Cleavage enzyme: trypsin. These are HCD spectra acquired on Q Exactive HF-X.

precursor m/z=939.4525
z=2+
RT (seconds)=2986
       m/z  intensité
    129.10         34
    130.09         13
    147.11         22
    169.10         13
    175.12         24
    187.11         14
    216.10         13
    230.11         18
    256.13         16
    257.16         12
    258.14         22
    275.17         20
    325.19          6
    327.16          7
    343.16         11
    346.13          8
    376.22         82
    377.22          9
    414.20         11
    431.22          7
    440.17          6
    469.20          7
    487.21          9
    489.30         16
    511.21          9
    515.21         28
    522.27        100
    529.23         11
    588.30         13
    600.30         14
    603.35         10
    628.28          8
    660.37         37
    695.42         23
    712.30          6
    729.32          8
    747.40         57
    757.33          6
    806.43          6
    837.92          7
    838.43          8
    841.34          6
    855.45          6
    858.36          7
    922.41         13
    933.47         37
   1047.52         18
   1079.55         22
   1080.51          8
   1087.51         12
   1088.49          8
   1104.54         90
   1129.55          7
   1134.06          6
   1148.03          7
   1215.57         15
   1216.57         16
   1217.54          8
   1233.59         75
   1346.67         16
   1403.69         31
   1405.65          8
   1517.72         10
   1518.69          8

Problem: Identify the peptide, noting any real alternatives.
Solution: VSSSNGLEGNWSGNITQK - 0.99

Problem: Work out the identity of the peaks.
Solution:
y1: 147.11
y2: 275.17
y3: 376.22
y4: 489.30
y5: 603.35
y6: 660.37
y7: 747.40
y8: 933.47
y9: 1047.52
y10: 1104.54
y11: 1233.59
y12: 1346.67
y13: 1403.69
y14: 1517.72
b2: 187.11
y1-H2O: 129.10
y1-NH3: 130.09
y2-H2O: 257.16
y2-NH3: 258.14
y10-NH3: 1087.51
y11-H2O: 1215.57
y11-NH3: 1216.57
b2-H2O: 169.10
b3-H2O: 256.13
b4-H2O: 343.16
b6-NH3: 515.21
b8-NH3: 757.33
int(TQ): 230.11
int(NGLE): 414.20

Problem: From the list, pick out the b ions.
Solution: b2.